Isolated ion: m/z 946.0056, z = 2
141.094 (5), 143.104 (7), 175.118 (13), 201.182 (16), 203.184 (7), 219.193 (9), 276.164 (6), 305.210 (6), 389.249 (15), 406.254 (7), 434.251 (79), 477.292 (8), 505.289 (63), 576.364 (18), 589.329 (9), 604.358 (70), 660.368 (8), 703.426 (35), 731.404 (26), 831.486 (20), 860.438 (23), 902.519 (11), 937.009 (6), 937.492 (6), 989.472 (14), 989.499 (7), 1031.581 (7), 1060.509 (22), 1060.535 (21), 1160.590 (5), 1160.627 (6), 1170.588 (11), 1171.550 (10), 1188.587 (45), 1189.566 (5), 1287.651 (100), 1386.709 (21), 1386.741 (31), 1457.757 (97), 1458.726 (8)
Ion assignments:
175.12	y1
276.16	y2
389.25	y3
589.33	y5
660.37	y6
731.40	y7
860.44	y8
989.50	y9
1060.54	y10
1188.59	y11
1287.65	y12
1386.71	y13
1457.76	y14
434.25	b1
505.29	b2
604.36	b3
703.43	b4
831.49	b5
902.52	b6
1031.58	b7
1160.63	b8
1170.59	y11-H2O
1171.55	y11-NH3
406.25	a1
477.29	a2
576.36	a3
937.01	parent-H2O(2+)
937.49	parent-NH3(2+)
305.21	intact tag
Suggested sequence: (itraq8)-EAVVQAEEAAAEITR
Estimated confidence: very high, 99%
Modified residues: an iTRAQ 8-plex tag on the N-terminus; Share of listed intensity explained: 85%; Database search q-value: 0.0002; Protein: Nucleolar protein 56 (Nop56, Q9D6Z1); Location: 423-437; Residues the ladder does not order: A11-E12

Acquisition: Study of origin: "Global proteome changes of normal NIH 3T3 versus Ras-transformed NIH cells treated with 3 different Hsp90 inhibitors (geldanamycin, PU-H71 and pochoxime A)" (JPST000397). The sample was obtained from Mus musculus. The protease here was trypsin. What were the spectra measured on? TripleTOF 5600.